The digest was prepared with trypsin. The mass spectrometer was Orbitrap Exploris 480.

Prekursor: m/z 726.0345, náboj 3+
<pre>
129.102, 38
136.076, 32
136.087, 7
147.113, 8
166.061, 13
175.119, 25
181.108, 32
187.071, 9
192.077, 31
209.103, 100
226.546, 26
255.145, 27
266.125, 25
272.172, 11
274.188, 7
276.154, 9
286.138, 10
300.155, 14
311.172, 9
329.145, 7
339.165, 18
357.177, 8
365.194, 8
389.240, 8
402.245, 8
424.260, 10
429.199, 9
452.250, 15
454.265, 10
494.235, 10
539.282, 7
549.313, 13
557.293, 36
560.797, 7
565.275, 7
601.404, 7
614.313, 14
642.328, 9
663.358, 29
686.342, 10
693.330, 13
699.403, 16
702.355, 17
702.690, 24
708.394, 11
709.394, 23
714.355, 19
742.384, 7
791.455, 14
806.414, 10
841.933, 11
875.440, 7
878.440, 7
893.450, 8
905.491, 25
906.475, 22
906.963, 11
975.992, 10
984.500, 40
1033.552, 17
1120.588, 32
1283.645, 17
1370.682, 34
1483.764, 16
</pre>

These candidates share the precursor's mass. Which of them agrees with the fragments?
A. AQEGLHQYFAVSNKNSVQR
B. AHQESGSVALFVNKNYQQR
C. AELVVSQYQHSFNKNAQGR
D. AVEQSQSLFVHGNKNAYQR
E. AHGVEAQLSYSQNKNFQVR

Answer: E

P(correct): 0.99
Fragment matches: 136.076 imm(Y), 175.119 y1+, 181.108 a2+, 209.103 b2+, 266.125 b3+, 274.188 y2+, 286.138 GVE internal, 300.155 VEA internal, 329.145 EAQ internal, 357.177 GVEA internal, 365.194 b4+, 402.245 y3+, 494.235 b5+, 549.313 y4+, 560.797 y9++, 565.275 b6+, 642.328 y10++, 663.358 y5+, 693.330 b7+, 702.355 y18+++, 702.690 y18+++ isotope, 742.384 y12++, 791.455 y6+, 806.414 b8+, 841.933 y14++, 875.440 b9-H2O+, 893.450 b9+, 905.491 y7+, 975.992 y17-NH3++, 984.500 y17++, 1033.552 y8+, 1120.588 y9+, 1283.645 y10+, 1370.682 y11+, 1483.764 y12+